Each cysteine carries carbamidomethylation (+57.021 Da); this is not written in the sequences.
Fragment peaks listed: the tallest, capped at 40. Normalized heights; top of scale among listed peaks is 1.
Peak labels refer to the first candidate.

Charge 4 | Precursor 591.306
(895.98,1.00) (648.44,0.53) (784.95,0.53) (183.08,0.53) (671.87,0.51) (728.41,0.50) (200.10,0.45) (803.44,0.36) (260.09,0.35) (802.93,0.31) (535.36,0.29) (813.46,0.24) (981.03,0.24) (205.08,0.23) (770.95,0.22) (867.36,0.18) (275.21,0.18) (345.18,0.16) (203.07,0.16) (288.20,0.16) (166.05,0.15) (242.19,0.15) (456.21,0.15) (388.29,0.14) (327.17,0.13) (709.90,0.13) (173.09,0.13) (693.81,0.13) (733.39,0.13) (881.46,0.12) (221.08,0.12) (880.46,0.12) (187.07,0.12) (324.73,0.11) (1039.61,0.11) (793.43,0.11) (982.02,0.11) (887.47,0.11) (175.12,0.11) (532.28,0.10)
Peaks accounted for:
* 183.08 = b2-NH3
* 187.07 = int. GE
* 200.10 = b2
* 203.07 = int. SD
* 242.19 = int. LK
* 260.09 = int. SDG
* 275.21 = y2
* 324.73 = y5 2+
* 388.29 = y3
* 535.36 = y4
* 648.44 = y5
* 709.90 = y11 2+
* 802.93 = y13 2+
* 803.44 = y13 2+ isotope
* 887.47 = y14-NH3 2+
* 895.98 = y14 2+
* 981.03 = y16 2+
Interpretation: AQSDGIWGEHEIDYILFLKK
Est. probability: 0.99
Mods: none
Monoisotopic mass: 2361.2005 Da
Intensity explained: 54%
Bond coverage: 9 of 19
Protein: Isopentenyl-diphosphate Delta-isomerase 1 (Idi1, G3GR90)
Protein's organism: Cricetulus griseus
Residues whose order the peaks leave open: A1-Q2, S3-D4, G5-I6, G8-E9, H10-I15

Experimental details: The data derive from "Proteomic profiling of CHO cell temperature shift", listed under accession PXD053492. The sample analysed here came from Cricetulus griseus. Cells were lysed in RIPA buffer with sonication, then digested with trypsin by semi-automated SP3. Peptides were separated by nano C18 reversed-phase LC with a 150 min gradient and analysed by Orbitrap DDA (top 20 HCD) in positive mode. The sample: strain: CHO-K1 (monoclonal antibody producing); material: cells; medium: SFM-II; treatment: 37 °C (no shift). Digestion: trypsin. Spectra were recorded on Orbitrap Eclipse using HCD fragmentation.